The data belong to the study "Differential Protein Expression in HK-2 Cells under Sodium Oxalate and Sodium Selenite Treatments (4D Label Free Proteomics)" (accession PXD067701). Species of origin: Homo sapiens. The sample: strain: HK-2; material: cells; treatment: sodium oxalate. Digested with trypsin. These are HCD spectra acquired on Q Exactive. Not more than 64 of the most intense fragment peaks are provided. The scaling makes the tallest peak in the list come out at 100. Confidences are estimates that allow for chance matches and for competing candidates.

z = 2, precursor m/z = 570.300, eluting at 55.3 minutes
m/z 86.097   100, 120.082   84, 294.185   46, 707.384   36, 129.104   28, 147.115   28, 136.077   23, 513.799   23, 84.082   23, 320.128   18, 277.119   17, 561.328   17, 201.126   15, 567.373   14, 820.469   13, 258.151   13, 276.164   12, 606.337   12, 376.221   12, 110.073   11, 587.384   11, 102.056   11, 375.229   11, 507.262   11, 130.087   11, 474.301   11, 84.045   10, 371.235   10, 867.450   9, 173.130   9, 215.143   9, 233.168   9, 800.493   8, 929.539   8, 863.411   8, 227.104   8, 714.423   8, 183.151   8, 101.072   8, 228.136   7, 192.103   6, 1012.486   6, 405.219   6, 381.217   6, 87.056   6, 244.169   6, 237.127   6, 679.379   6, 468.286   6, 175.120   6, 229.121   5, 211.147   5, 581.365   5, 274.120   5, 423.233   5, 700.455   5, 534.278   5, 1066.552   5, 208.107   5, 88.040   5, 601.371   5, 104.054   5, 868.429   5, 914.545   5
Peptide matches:
* GDFLTVMTQK (confidence 0.99)
Modifications: none
Calculated mass: 1138.5692 Da
Share of listed intensity explained: 48%
Bond coverage: 6 of 9
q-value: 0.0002
From protein: Centrin-2 (CETN2, P41208)
Residues: 87-96
Measured neutral mass: 1138.585 Da
Specificity: one end was not made by the enzyme
Stretches of unproven order: G1-F3, T8-Q9
Peak labels: 86.097 (imm(L/I)), 120.082 (imm(F)), 707.384 (y6), 129.104 (y1-18), 147.115 (y1), 84.082 (imm(K-17)), 320.128 (b3), 820.469 (y7), 258.151 (y2-17), 606.337 (y5), 376.221 (y3), 507.262 (y4), 130.087 (y1-17), 84.045 (imm(Q-17)), 101.072 (imm(Q)), 88.040 (imm(D)), 104.054 (imm(M))